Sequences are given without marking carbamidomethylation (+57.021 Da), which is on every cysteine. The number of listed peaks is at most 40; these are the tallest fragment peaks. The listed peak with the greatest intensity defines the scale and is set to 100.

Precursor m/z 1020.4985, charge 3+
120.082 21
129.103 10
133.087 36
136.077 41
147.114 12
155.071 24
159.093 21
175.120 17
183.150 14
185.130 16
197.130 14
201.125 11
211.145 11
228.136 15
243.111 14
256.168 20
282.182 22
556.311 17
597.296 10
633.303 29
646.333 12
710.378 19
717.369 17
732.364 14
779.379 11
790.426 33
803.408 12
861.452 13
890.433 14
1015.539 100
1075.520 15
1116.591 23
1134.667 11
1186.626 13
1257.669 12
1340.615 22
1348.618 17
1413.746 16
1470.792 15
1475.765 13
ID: EDYNQWNNLIEGIGPSLTPGAPHHLSSL
Est. probability: 90%
Error: -1.6 ppm
Backbone bonds with an ion: 7 of 27
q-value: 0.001
Protein: Platelet-activating factor acetylhydrolase 2, cytoplasmic (PAFAH2, Q99487)
Location: 365-392
Identified fragments: 136.077 (imm Y); 159.093 (imm W); 201.125 (y2-H2O); 228.136 (int(GIG)); 556.311 (y5); 597.296 (int(PGAPHH)); 790.426 (y7); 861.452 (y8); 1015.539 (y10); 1116.591 (y11); 1413.746 (y14); 1470.792 (y15)

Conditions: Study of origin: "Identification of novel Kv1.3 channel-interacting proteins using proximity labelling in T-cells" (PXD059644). Source organism: Homo sapiens. Proximity-labelling proteomics to find proteins interacting with the Kv1.3 potassium channel in Jurkat T cells. TurboID was fused to the N or C terminus of Kv1.3, or to a C-terminal fusion lacking the PDZ-binding motif, and stably expressed. Biotinylated proteins (streptavidin pull-down) and whole-cell proteomes were compared with untransduced control cells (n=3 per group). Sample details: strain: Jurkat clone E6-1; material: cells; medium: RPMI-1640 with 10% FBS. Proteins were subjected to digestion with trypsin. MS used: Q Exactive. Note that fragments of known charge are reported as if singly charged.